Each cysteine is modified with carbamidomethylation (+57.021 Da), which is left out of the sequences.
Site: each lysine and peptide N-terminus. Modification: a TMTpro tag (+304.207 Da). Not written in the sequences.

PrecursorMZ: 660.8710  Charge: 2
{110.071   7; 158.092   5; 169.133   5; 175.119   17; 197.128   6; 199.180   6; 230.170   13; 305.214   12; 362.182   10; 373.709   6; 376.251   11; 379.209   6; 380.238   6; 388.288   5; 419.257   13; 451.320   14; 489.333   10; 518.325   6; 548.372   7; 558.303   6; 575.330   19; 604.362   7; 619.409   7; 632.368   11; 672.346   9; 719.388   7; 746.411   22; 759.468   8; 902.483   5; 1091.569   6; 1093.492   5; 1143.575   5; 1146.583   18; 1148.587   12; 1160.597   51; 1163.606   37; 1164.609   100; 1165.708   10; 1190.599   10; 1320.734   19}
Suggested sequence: NVNNPVFGR
Estimated probability: 99%
Mods: only the fixed ones | Calculated monoisotopic mass: 1319.7271 Da | Intensity explained: 30% | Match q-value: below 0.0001 | Organism: Mus musculus | Observed mass: 1319.727 Da
Annotation: b4 = 746.411, y5 = 575.330, parent = 1320.734, y1 = 175.119, b1 = 419.257, tag ion = 305.214, b3 = 632.368, y3-NH3 = 362.182, y6-NH3 = 672.346, y5-NH3 = 558.303, y3 = 379.209, b2 = 518.325, y8 = 902.483, y1-NH3 = 158.092

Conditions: Derived from Mus musculus. The sample: material: chondrocytes; extract: total protein (unenriched); fraction: 06. Cleavage enzyme: trypsin. The peptides were measured on Orbitrap Fusion Lumos.